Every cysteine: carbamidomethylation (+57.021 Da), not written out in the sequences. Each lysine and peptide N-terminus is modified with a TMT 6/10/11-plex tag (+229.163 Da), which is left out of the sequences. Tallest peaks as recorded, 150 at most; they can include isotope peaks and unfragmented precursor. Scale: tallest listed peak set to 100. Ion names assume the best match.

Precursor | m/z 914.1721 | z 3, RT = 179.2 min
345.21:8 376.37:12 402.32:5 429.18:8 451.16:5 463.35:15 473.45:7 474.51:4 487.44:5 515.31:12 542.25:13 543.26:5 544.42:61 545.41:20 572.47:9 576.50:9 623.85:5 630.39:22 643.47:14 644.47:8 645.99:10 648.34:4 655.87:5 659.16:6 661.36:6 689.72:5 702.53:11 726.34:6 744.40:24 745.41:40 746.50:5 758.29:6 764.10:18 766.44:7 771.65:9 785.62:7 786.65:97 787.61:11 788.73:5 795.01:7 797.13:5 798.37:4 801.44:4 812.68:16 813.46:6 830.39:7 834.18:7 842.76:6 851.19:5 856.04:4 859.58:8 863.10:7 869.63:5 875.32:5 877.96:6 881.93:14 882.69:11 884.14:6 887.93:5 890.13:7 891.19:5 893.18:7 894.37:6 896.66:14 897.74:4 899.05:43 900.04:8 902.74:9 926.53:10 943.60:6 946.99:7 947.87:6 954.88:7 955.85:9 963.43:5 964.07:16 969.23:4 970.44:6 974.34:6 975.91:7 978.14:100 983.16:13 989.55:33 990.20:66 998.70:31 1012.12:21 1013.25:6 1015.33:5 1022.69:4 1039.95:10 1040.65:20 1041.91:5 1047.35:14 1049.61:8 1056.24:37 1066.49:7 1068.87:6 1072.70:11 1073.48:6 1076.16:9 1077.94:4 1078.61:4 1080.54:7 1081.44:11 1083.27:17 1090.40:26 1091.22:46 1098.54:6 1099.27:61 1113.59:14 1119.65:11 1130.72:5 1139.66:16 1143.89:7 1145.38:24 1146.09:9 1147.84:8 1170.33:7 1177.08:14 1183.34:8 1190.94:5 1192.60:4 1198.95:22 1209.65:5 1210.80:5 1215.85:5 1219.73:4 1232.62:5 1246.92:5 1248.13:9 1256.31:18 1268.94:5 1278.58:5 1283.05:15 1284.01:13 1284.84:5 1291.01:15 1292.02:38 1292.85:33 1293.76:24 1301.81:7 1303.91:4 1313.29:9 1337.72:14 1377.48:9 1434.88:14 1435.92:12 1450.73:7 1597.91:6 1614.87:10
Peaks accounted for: 345.21 (b1) | 376.37 (y1) | 402.32 (b2) | 463.35 (y2) | 487.44 (a3) | 515.31 (b3) | 572.47 (y6^2) | 576.50 (y3) | 630.39 (b4) | 645.99 (y7^2) | 702.53 (y8^2) | 745.41 (b5) | 746.50 (b5 isotope) | 786.65 (y5) | 787.61 (y5 isotope) | 978.14 (b13^2) | 989.55 (b7) | 998.70 (y13^2) | 1047.35 (y14-H2O^2) | 1056.24 (y14^2) | 1083.27 (b15^2) | 1113.59 (y15^2) | 1139.66 (b16^2) | 1143.89 (y6) | 1170.33 (y16^2) | 1183.34 (b17^2) | 1198.95 (y17^2) | 1209.65 (b9) | 1210.80 (b9 isotope) | 1291.01 (y7) | 1337.72 (b10) | 1450.73 (b11) | 1597.91 (b12)
Suggested sequence: DGIDDES(fo)YGQIFKPIISK, 0.85
Calculated monoisotopic mass: 2739.4939 Da
Error: +0.2 ppm
Matched intensity: 33%
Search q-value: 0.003
Source protein: Histone deacetylase 2 (HDAC2, Q92769)
Protein positions: 231-248
Taxon: Homo sapiens
Neutral mass: 2739.494 Da

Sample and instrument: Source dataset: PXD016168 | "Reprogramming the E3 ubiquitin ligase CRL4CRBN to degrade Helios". The sample comes from Homo sapiens. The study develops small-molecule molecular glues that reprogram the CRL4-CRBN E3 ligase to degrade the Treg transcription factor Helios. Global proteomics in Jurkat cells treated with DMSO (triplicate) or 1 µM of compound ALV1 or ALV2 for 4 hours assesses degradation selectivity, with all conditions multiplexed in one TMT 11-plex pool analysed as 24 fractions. Experimental condition: run type: fraction series; strain: Jurkat; material: cells; health: T-cell acute lymphoblastic leukemia cell line; time: 4 hours; tmt channels: vehicle (DMSO) x3, ALV1 1 µM, ALV2 1 µM; fraction: 17. The digest was prepared with trypsin. Spectra were recorded on Orbitrap Fusion Lumos using CID fragmentation. Fragments were measured at unit resolution, so match them within 0.5 m/z.